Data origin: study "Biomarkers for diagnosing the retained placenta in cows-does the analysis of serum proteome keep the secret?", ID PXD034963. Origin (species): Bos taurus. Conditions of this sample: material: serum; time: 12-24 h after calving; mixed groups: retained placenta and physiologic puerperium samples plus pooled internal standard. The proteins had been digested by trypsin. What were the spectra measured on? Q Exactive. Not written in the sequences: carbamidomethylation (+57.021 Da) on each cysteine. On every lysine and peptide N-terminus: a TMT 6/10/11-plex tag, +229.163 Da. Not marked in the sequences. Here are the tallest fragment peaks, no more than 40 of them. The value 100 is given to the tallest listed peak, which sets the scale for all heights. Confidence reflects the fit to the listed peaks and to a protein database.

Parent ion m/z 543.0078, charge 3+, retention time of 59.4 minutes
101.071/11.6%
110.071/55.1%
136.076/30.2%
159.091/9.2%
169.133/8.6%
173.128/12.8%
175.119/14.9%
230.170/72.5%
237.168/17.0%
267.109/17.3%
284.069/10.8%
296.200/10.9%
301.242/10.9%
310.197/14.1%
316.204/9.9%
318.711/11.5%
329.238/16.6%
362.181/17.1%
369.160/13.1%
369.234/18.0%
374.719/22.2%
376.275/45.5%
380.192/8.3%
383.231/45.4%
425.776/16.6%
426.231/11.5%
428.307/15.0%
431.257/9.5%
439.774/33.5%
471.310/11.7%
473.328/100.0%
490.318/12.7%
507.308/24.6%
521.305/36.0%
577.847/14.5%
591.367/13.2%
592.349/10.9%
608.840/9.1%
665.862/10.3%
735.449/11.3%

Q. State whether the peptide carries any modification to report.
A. No reportable modification.

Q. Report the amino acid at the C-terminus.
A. K = lysine.

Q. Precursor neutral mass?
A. The neutral mass is 1626.002 Da, from (m/z − 1.00728) × 3.

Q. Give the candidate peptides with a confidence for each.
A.
* RIHELYLPK (confident)

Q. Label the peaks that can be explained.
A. 473.328 -> y2; 230.170 -> tag ion; 110.071 -> Imm-H; 376.275 -> y1; 383.231 -> b4(2+); 521.305 -> b6(2+); 439.774 -> b5(2+); 136.076 -> Imm-Y; 374.719 -> b4-NH3(2+); 267.109 -> int HE; 362.181 -> int IHE-H2O; 237.168 -> y2(2+); 577.847 -> b7(2+); 310.197 -> b3-NH3(2+); 318.711 -> b3(2+); 431.257 -> b5-NH3(2+); 380.192 -> int IHE

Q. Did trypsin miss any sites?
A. Missed sites: 1, after R1.

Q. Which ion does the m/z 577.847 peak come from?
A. At m/z 577.847: b7(2+), corresponding to the first 7 residues (RIHELYL), charge 2+.

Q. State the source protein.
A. Serpin A3-1 (SERPINA3-1, Q9TTE1), residues 300 to 308; it is shared, with other genes numbering 8.

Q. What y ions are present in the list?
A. y1 and y2.